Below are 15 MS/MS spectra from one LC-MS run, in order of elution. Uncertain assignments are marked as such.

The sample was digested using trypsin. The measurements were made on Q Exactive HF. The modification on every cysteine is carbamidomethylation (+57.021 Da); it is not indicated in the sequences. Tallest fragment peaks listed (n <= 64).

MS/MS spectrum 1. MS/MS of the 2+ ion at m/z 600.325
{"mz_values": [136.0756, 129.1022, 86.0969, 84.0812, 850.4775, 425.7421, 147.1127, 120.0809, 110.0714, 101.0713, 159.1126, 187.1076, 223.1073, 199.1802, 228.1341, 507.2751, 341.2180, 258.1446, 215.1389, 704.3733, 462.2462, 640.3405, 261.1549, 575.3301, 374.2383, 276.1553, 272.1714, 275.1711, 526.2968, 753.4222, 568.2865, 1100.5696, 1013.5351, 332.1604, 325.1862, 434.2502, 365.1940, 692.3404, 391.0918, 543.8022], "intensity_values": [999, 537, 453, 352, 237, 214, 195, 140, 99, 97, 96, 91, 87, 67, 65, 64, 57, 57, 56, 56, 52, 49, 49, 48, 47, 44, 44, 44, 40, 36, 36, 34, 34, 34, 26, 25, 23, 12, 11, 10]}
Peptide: VSYPINHIEK - 0.99
PTMs: none
Molecular formula: C55H86N14O16
Assignments: 147.11 y1+; 276.16 y2+; 526.30 y4+; 640.34 y5+; 753.42 y6+; 850.48 y7+; 425.74 y7++; 1013.54 y8+; 507.28 y8++; 1100.57 y9+; 187.11 b2+; 129.10 y1-H2O+; 258.14 y2-H2O+; 332.16 b3-H2O+; 159.11 a2+; 228.13 int IN; 325.19 int PIN; 365.19 int INH; 462.25 int PINH; 575.33 int PINHI; 704.37 int PINHIE; 84.08 imm. K-NH3; 86.10 imm. L/I; 110.07 imm. H; 136.08 imm. Y

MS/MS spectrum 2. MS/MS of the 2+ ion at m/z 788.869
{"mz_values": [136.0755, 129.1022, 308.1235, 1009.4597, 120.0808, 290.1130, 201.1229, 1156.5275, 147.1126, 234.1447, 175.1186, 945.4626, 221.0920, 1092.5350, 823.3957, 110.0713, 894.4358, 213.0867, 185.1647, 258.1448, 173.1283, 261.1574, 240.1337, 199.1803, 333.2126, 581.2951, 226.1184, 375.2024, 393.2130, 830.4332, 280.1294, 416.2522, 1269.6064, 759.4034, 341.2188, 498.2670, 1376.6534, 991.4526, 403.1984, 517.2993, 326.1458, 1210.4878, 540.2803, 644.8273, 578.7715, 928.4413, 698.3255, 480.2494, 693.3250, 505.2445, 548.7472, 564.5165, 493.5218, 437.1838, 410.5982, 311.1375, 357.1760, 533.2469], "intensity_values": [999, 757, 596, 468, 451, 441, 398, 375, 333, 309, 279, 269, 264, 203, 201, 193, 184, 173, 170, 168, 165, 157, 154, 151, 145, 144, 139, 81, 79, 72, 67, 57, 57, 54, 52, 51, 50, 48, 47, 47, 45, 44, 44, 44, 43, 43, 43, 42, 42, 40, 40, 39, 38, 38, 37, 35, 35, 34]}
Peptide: YGSLFDANQTM(ox)VSK - 0.99
PTMs: oxidation on M11
Molecular formula: C68H105N17O24S
Assignments: 147.11 y1+; 234.14 y2+; 333.21 y3+; 480.25 y4+; 581.30 y5+; 823.40 y7+; 894.44 y8+; 1009.46 y9+; 1156.53 y10+; 578.77 y10++; 1269.61 y11+; 221.09 b2+; 308.12 b3+; 129.10 y1-H2O+; 416.25 y4-CH4SO+; 517.30 y5-CH4SO+; 759.40 y7-CH4SO+; 830.43 y8-CH4SO+; 945.46 y9-CH4SO+; 991.45 y9-H2O+; 1092.54 y10-CH4SO+; 698.33 y13-H2O++; 290.11 b3-H2O+; 403.20 b4-H2O+; 280.13 a3+; 173.13 int SL-CO; 201.12 int SL; 240.13 int GSL-H2O; 258.14 int GSL; 261.16 int LF; 120.08 imm. F; 136.08 imm. Y

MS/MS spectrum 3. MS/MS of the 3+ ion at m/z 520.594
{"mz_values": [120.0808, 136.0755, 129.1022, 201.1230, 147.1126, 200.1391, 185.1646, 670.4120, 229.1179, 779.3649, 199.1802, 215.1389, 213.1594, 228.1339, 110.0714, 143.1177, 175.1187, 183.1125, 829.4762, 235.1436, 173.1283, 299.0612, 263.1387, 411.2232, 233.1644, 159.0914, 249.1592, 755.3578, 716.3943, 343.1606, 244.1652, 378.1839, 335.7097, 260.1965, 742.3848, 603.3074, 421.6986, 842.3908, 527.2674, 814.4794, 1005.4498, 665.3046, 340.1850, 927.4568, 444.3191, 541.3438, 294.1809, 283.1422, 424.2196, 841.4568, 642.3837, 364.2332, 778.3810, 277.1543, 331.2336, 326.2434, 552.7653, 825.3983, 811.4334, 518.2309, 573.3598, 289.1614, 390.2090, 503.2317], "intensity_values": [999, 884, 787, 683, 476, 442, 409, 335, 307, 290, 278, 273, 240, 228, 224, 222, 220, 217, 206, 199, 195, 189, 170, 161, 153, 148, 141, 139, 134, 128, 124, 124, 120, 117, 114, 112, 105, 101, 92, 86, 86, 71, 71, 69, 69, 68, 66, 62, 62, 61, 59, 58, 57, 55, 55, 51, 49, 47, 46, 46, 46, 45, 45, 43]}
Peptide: DLNIVYSPMHGTGR - 0.99
PTMs: none
Molecular formula: C67H106N20O21S
Assignments: 175.12 y1+; 390.21 y4+; 527.27 y5+; 755.36 y7+; 378.18 y7++; 842.39 y8+; 421.70 y8++; 1005.45 y9+; 503.23 y9++; 552.77 y10++; 229.12 b2+; 343.16 b3+; 201.12 a2+; 110.07 imm. H; 136.08 imm. Y

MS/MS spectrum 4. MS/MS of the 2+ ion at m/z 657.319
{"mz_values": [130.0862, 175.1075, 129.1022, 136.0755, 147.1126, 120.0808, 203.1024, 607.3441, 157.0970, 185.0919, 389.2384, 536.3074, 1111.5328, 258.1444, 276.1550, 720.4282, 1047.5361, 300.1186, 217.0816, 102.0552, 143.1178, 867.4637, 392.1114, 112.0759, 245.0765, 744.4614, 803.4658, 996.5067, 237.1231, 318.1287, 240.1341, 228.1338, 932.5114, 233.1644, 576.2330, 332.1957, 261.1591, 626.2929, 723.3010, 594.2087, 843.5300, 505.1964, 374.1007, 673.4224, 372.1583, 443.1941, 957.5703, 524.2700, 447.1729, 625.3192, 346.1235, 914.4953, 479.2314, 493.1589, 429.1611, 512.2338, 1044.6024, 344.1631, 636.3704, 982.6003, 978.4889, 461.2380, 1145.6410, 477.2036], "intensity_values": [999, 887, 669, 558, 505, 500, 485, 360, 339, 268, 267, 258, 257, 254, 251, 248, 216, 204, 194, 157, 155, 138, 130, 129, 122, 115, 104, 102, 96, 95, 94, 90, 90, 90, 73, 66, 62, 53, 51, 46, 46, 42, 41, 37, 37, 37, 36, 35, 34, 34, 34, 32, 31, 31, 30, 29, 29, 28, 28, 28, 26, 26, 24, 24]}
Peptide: not identified

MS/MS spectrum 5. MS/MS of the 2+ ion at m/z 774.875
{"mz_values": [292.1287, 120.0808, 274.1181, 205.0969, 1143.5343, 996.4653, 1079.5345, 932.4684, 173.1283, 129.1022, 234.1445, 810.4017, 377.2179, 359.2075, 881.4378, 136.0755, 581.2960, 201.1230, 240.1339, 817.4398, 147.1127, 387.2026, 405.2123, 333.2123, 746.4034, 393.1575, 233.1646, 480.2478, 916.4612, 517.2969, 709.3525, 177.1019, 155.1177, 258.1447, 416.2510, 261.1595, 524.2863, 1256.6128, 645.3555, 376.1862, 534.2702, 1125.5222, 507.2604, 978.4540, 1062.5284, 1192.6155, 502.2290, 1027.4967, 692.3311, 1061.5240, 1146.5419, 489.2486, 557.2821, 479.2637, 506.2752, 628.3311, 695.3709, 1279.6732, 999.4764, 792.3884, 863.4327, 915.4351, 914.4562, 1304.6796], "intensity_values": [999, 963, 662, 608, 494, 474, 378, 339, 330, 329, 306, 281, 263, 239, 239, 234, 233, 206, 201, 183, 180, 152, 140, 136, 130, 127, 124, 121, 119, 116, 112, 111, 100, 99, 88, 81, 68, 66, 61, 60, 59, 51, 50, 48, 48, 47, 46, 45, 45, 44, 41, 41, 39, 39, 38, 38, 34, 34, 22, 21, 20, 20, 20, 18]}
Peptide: no reliable match

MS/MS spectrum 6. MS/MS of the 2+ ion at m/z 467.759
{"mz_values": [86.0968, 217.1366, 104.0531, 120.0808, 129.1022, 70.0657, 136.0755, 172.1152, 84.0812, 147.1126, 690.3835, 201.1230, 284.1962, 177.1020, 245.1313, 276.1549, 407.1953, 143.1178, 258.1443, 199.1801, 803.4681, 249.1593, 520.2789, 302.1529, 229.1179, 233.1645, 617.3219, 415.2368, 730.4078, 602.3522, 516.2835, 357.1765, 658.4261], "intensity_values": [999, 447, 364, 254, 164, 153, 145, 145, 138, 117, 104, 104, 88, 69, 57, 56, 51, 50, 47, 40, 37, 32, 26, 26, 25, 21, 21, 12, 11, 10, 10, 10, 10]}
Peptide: MLGLLMEK - 0.99
PTMs: none
Molecular formula: C41H75N9O11S2
Assignments: 147.11 y1+; 276.15 y2+; 407.20 y3+; 520.28 y4+; 690.38 y6+; 803.47 y7+; 245.13 b2+; 302.15 b3+; 415.24 b4+; 129.10 y1-H2O+; 258.14 y2-H2O+; 217.14 a2+; 284.20 int LGL; 84.08 imm. K-NH3; 86.10 imm. L/I; 104.05 imm. M

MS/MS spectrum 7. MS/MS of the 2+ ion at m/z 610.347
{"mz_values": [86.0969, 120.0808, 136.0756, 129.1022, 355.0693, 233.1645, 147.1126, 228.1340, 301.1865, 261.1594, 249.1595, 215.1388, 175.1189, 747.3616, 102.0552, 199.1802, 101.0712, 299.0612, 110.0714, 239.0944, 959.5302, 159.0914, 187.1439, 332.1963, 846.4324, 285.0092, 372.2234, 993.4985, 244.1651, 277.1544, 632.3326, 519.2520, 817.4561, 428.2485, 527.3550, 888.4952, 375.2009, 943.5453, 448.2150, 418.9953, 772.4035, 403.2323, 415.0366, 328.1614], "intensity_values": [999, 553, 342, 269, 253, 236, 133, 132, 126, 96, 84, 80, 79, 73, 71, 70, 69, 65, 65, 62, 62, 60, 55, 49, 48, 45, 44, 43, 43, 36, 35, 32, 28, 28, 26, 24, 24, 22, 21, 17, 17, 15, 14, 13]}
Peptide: FIAAGQLFAPGK - 0.98
PTMs: none
Molecular formula: C59H90N14O14
Assignments: 147.11 y1+; 301.19 y3+; 372.22 y4+; 817.46 y8+; 888.50 y9+; 959.53 y10+; 261.16 b2+; 332.20 b3+; 403.23 b4+; 129.10 y1-H2O+; 233.16 a2+; 328.16 int AAGQ; 86.10 imm. L/I; 101.07 imm. Q; 120.08 imm. F

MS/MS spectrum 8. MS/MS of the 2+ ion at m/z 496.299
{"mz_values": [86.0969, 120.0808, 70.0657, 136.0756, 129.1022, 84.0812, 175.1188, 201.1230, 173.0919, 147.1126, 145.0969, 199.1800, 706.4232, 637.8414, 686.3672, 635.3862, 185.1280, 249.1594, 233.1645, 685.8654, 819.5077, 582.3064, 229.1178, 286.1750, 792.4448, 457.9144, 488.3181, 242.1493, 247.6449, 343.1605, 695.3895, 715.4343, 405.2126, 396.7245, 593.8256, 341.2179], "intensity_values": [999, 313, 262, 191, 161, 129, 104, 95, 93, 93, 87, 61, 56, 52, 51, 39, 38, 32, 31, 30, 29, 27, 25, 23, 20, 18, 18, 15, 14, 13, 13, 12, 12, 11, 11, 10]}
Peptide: TALAFVTLR - 0.75
Assignments: 175.12 y1+; 488.32 y4+; 635.39 y5+; 706.42 y6+; 819.51 y7+; 173.09 b2+; 286.18 b3+; 145.10 a2+; 185.13 int AL; 201.12 int VT; 86.10 imm. L/I; 120.08 imm. F

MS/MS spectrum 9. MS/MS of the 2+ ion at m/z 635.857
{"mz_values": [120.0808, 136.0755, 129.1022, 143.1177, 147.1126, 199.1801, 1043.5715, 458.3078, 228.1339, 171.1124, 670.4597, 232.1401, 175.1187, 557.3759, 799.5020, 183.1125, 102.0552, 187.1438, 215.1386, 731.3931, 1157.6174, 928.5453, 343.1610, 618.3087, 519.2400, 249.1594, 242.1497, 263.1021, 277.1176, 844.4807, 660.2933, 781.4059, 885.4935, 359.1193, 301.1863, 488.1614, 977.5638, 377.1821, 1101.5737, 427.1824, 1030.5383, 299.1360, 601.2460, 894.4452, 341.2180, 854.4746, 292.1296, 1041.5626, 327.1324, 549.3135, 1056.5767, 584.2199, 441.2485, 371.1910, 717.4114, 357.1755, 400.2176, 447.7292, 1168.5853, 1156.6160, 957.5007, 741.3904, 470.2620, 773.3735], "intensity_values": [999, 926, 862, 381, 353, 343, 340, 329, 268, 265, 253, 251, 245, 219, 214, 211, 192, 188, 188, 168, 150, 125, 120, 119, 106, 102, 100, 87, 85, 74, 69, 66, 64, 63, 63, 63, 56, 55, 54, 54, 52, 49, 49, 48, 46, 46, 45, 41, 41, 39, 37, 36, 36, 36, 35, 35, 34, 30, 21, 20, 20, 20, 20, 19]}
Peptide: INDEELVLIGR - 0.99
PTMs: none
Molecular formula: C55H95N15O19
Assignments: 175.12 y1+; 232.14 y2+; 458.31 y4+; 557.38 y5+; 670.46 y6+; 799.50 y7+; 928.55 y8+; 1043.57 y9+; 1157.62 y10+; 228.13 b2+; 343.16 b3+; 601.25 b5+; 584.22 b5-NH3+; 359.12 int NDE; 488.16 int NDEE; 102.06 imm. E

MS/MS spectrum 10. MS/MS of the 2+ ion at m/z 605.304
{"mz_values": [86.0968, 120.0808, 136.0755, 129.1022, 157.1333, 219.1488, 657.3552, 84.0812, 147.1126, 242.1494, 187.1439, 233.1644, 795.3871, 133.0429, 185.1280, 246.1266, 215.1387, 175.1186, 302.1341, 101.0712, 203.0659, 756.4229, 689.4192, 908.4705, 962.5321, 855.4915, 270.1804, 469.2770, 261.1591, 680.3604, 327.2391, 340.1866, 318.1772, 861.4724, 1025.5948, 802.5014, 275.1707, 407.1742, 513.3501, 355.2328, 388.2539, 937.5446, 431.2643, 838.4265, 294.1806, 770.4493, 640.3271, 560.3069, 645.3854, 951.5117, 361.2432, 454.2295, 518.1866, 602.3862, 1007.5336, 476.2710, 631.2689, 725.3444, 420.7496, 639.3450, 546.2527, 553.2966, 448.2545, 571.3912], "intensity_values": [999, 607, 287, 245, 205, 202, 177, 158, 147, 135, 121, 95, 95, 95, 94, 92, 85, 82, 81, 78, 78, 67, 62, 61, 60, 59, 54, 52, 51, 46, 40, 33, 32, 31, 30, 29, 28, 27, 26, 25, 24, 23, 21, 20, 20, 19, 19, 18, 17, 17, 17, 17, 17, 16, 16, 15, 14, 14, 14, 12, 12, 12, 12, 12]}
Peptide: SDVLDGFDTIK - 0.99
PTMs: none
Molecular formula: C53H84N12O20
Assignments: 147.11 y1+; 361.24 y3+; 476.27 y4+; 680.36 y6+; 795.39 y7+; 908.47 y8+; 1007.53 y9+; 203.07 b2+; 302.13 b3+; 129.10 y1-H2O+; 187.14 int TI-CO; 215.14 int TI; 84.08 imm. K-NH3; 86.10 imm. L/I; 120.08 imm. F

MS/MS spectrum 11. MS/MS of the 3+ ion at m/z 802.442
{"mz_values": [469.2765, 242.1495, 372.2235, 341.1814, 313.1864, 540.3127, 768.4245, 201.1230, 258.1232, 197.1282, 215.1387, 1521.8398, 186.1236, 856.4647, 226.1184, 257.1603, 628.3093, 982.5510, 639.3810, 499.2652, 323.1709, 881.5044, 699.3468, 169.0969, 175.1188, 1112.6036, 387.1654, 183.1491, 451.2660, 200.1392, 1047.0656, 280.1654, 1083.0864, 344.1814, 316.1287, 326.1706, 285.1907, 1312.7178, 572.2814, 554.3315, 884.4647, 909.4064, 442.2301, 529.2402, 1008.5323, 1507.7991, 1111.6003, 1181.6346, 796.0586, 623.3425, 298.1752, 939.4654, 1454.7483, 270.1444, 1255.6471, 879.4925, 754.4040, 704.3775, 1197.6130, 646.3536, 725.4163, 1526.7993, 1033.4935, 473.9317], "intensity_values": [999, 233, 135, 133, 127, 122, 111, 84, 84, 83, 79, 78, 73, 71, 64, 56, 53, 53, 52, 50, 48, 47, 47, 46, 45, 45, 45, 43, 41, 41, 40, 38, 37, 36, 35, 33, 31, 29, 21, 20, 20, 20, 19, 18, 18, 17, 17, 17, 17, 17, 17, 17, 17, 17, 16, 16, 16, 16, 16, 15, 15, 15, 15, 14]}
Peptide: AAVAWEAGKPLSIETIEVAPPQK - 0.99
PTMs: none
Molecular formula: C110H177N27O33
Assignments: 372.22 y3+; 469.28 y4+; 540.31 y5+; 639.38 y6+; 768.42 y7+; 881.50 y8+; 982.55 y9+; 1111.60 y10+; 1521.84 y14+; 1047.07 y19++; 242.15 b3+; 313.19 b4+; 499.27 b5+; 628.31 b6+; 699.35 b7+; 884.46 b9+; 1181.63 b12+; 257.16 y2-H2O+; 451.27 y4-H2O+; 1008.53 b20-H2O++; 285.19 a4+; 856.46 a9+; 169.10 int AP; 186.12 int GK; 197.13 int TI-H2O; 201.12 int LS; 215.14 int TI; 226.12 int PQ; 258.12 int AW; 280.17 int PLS-H2O; 298.18 int PLS; 316.13 int WE; 323.17 int PPQ; 326.17 int IET-H2O; 344.18 int IET; 387.17 int AWE

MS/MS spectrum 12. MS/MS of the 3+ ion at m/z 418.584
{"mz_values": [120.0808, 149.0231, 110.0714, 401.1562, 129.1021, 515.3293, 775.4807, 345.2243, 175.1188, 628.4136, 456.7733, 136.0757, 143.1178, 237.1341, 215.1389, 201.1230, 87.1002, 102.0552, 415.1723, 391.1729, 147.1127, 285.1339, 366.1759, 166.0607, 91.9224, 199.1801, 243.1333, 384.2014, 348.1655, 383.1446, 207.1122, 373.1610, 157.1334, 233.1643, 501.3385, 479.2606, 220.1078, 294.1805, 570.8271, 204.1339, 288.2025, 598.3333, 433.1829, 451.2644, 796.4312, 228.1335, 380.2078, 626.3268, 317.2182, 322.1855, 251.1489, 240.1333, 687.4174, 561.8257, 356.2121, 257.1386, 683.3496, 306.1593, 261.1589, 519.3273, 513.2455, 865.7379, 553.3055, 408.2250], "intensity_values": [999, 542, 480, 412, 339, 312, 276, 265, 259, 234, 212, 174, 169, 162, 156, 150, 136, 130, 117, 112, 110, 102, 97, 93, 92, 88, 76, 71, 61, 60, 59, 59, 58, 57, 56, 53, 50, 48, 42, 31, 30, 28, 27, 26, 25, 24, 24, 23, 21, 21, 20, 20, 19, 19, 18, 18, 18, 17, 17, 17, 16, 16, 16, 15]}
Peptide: LEVHFLGIGIR - 0.99
PTMs: none
Molecular formula: C59H96N16O14
Assignments: 175.12 y1+; 288.20 y2+; 345.22 y3+; 515.33 y5+; 628.41 y6+; 775.48 y7+; 456.77 y8++; 570.83 y10++; 243.13 b2+; 479.26 b4+; 240.13 b4++; 626.33 b5+; 796.43 b7+; 561.83 y10-H2O++; 215.14 a2+; 451.26 a4+; 598.33 a5+; 228.13 int GIG; 233.16 int FL-CO; 237.13 int VH; 257.14 int HF-CO; 261.16 int FL; 285.13 int HF; 348.17 int EVH-H2O; 366.18 int EVH; 384.20 int VHF; 513.25 int EVHF; 102.06 imm. E; 110.07 imm. H; 120.08 imm. F

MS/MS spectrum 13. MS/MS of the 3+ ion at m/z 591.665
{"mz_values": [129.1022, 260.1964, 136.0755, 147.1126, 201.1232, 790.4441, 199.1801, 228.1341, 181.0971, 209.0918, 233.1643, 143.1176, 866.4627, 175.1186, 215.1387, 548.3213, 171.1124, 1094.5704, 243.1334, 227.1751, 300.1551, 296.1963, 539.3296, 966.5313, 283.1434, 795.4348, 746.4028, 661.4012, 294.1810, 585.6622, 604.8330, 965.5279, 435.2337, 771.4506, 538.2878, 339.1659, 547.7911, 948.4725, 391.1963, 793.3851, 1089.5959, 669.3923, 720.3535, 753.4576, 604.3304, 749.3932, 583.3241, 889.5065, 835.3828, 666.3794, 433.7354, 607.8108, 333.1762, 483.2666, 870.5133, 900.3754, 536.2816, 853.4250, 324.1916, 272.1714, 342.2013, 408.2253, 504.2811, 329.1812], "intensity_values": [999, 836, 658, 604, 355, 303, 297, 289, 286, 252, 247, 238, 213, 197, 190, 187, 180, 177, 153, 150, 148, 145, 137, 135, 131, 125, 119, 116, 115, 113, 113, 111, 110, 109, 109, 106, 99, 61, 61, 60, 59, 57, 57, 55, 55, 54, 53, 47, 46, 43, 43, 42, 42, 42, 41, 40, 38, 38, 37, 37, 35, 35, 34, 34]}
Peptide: QPLNLLEVAEKYDIK - 0.99
PTMs: none
Molecular formula: C81H133N19O25
Assignments: 147.11 y1+; 260.20 y2+; 538.29 y4+; 666.38 y5+; 795.43 y6+; 866.46 y7+; 433.74 y7++; 965.53 y8+; 483.27 y8++; 1094.57 y9+; 547.79 y9++; 604.33 y10++; 129.10 y1-H2O+; 209.09 b2-NH3+; 435.23 b4-H2O+; 548.32 b5-H2O+; 661.40 b6-H2O+; 790.44 b7-H2O+; 889.51 b8-H2O+; 1089.60 b10-H2O+; 585.66 parent-H2O+++; 143.12 int VA-CO; 171.11 int VA; 199.18 int LL-CO; 215.14 int LE-CO; 227.18 int LL; 228.13 int LN; 243.13 int LE; 300.16 int EVA; 324.19 int LEV-H2O; 329.18 int AEK; 342.20 int LEV; 136.08 imm. Y; 966.53 y8+ M+1

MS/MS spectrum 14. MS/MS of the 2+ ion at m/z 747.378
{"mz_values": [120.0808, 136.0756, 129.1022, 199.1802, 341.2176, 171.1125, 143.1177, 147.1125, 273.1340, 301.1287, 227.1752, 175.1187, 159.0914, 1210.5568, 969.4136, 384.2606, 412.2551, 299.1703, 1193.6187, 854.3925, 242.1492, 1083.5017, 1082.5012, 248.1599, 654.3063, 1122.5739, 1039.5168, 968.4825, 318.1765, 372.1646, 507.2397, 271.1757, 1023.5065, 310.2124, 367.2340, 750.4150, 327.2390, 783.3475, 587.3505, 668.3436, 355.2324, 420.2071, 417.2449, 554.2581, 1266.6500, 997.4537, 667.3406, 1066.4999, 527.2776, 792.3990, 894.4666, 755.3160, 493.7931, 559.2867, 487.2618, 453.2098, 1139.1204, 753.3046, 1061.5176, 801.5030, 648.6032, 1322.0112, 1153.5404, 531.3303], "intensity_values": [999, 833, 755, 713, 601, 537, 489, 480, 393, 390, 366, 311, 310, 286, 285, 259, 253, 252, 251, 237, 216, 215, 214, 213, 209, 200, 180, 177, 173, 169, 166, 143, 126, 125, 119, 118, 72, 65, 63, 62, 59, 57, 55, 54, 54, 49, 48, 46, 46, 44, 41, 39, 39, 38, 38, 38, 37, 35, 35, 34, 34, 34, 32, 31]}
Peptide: NWAVENILTYDR - 0.45 / NWAVENLLTYDR - 0.45
Assignments, taking the likeliest candidate: 175.12 y1+; 453.21 y3+; 554.26 y4+; 667.34 y5+; 894.47 y7+; 1023.51 y8+; 1122.57 y9+; 1193.62 y10+; 301.13 b2+; 372.16 b3+; 273.13 a2+; 341.22 int NIL; 136.08 imm. Y; 159.09 imm. W

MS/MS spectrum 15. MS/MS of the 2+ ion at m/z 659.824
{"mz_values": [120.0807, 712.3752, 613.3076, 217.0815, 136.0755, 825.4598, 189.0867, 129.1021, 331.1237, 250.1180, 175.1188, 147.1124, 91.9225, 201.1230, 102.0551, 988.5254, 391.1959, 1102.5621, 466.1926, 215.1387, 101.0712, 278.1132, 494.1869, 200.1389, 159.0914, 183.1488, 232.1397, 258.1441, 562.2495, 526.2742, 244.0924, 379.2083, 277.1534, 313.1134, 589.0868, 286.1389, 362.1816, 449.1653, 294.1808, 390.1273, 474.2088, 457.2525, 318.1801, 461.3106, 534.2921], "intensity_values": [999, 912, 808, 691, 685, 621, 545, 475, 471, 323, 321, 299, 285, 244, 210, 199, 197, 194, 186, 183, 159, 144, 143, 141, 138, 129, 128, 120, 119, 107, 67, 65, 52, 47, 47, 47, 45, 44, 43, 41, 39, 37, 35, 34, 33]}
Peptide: SENYLVSFFGR - 0.99
PTMs: none
Molecular formula: C61H87N15O18
Assignments: 175.12 y1+; 232.14 y2+; 379.21 y3+; 526.27 y4+; 613.31 y5+; 712.38 y6+; 825.46 y7+; 988.53 y8+; 1102.56 y9+; 217.08 b2+; 331.12 b3+; 494.19 b4+; 362.18 y3-NH3+; 313.11 b3-H2O+; 189.09 a2+; 466.19 a4+; 244.09 int EN; 250.12 int NY-CO; 277.15 int YL; 278.11 int NY; 391.20 int NYL; 102.06 imm. E; 120.08 imm. F; 136.08 imm. Y